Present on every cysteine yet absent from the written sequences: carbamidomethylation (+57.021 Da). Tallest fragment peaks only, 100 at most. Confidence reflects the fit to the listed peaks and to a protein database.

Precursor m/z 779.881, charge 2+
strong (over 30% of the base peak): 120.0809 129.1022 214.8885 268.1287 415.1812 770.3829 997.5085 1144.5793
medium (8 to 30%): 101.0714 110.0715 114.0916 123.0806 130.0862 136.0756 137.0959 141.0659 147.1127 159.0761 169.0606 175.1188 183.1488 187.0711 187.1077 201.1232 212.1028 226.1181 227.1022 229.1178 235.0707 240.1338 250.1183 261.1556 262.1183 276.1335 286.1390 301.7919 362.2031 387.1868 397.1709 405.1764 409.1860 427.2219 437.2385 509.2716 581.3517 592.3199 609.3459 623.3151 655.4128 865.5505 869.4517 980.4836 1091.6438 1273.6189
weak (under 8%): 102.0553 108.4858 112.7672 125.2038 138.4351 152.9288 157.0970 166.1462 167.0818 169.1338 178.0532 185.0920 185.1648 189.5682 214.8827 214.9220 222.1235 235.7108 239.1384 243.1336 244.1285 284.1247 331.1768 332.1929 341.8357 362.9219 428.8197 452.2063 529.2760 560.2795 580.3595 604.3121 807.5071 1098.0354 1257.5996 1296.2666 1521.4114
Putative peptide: (+42.01)-GSVEFQVFNFTNK
P(correct): 85%
Not ruled out: none close
Mods: acetylation on the N-terminus; Intensity explained: 56%; Bond coverage: 11 of 12; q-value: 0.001; Neutral mass: 1557.747 Da; Residues whose order the peaks leave open: G1-S2
Identified fragments: 101.0714 is imm. Q; 102.0553 is imm. E; 120.0809 is imm. F; 129.1022 is y1-H2O; 130.0862 is y1-NH3; 147.1127 is y1; 159.0761 is a2; 169.0606 is b2-H2O; 187.0711 is b2; 187.1077 is int. SV; 201.1232 is int. VE-CO; 229.1178 is int. VE; 244.1285 is y2-NH3; 261.1556 is y2; 262.1183 is int. FN; 268.1287 is b3-H2O; 276.1335 is int. FQ; 286.1390 is b3; 362.2031 is y3; 387.1868 is a4; 397.1709 is b4-H2O; 405.1764 is int. EFQ; 409.1860 is int. FNF; 415.1812 is b4; 509.2716 is y4; 623.3151 is y5; 770.3829 is y6; 869.4517 is y7; 980.4836 is y8-NH3; 997.5085 is y8; 1144.5793 is y9; 1273.6189 is y10

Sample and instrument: The sample material stems from Nicotiana benthamiana. Conditions of this sample: material: leaf; extract: streptavidin-enriched biotinylated proteins; treatment: biotin labelling; method: Q Exactive HF, top7; pooled peak list. Digest: trypsin. The software merged each recognised isotope cluster into one peak at charge 1.